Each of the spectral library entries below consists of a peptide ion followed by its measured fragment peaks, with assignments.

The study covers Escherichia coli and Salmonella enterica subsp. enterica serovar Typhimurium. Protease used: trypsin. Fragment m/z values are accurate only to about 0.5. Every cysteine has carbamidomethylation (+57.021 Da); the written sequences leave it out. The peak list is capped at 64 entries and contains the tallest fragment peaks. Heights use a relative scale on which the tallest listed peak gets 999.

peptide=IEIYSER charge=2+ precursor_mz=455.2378
193.08	67	?
215.22	287	?
221.18	113	?
243.04	704	b(2)
251.06	126	?
262.13	69	?
297.22	69	?
324.18	64	?
349.07	80	?
356.14	226	b(3)
357.17	156	?
364.12	65	?
365.07	86	?
374.32	72	?
383.23	151	?
390.06	83	?
391.20	180	y(3)
392.13	133	?
393.07	109	?
394.19	152	?
395.10	175	?
409.29	137	?
410.14	87	?
411.12	223	?
412.21	82	?
412.97	97	?
418.37	71	?
419.09	179	?
421.59	147	?
424.13	86	?
424.77	174	?
425.54	92	?
426.19	101	?
427.10	80	?
428.18	108	?
433.74	96	?
434.66	155	?
435.42	112	?
436.25	380	?
437.11	689	?
438.25	420	?
440.00	94	?
440.88	91	?
443.15	191	?
445.88	381	?
446.61	684	precursor-H2O^2+
447.30	125	?
448.47	450	?
463.54	77	?
516.18	92	?
534.64	166	?
542.85	108	?
549.36	224	?
554.26	156	y(4)
555.12	132	?
569.50	67	?
574.81	77	?
616.97	74	?
667.30	999	y(5)
668.26	324	y(5) iso1
681.25	90	?
688.30	97	?
696.34	163	?
796.53	96	?
Probability: 90%